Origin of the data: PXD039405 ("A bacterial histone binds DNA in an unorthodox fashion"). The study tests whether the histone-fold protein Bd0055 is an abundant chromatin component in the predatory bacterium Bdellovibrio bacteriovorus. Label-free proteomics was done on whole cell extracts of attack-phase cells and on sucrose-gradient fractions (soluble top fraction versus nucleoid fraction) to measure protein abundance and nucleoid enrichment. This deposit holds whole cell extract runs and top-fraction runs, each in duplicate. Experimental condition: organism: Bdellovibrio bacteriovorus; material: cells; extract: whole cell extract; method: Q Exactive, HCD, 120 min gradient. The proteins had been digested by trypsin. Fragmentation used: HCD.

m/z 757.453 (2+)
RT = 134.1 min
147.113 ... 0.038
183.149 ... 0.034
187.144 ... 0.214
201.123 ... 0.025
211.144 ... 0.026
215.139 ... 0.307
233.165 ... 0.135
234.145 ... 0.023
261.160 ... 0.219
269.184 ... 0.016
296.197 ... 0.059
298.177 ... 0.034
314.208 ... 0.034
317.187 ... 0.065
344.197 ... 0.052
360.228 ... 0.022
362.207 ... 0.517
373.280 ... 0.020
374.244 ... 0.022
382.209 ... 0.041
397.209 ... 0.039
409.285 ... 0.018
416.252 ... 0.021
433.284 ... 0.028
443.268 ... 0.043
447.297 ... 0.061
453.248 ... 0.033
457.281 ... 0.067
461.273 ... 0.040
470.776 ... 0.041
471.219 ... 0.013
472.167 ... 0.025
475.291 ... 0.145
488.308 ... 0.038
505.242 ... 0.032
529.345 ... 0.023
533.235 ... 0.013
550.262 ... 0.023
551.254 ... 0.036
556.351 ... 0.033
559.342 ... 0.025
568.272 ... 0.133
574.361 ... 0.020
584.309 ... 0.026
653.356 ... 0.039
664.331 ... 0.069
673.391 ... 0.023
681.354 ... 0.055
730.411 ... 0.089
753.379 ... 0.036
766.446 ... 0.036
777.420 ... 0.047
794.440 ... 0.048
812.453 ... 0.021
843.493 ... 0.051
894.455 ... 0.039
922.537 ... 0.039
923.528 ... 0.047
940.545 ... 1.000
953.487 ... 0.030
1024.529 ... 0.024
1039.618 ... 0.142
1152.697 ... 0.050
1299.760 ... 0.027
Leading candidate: TLFLVPLGNADLLK
Assignment confidence: firm
Theoretical neutral mass: 1512.8916 Da
Explained intensity: 76%
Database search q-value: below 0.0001
Protein match: MBL fold metallo-hydrolase (B9G79_04940, A0A1Z3ND67)
Species: Bdellovibrio bacteriovorus
Observed mass: 1512.891 Da
Ions assigned: 147.113: y1+; 183.149: internal PL-CO; 187.144: a2+; 211.144: internal PL; 215.139: b2+; 233.165: internal LF-CO; 261.160: internal LF; 344.197: b3-H2O+; 360.228: internal FLV; 362.207: b3+; 373.280: y3+; 374.244: internal LFL; 382.209: internal PLGN; 447.297: a4+; 453.248: internal PLGNA; 457.281: b4-H2O+; 470.776: y9++; 475.291: b4+; 488.308: y4+; 556.351: b5-H2O+; 559.342: y5+; 568.272: internal PLGNAD; 574.361: b5+; 673.391: y6+; 730.411: y7+; 843.493: y8+; 922.537: y9-H2O+; 940.545: y9+; 1039.618: y10+; 1152.697: y11+; 1299.760: y12+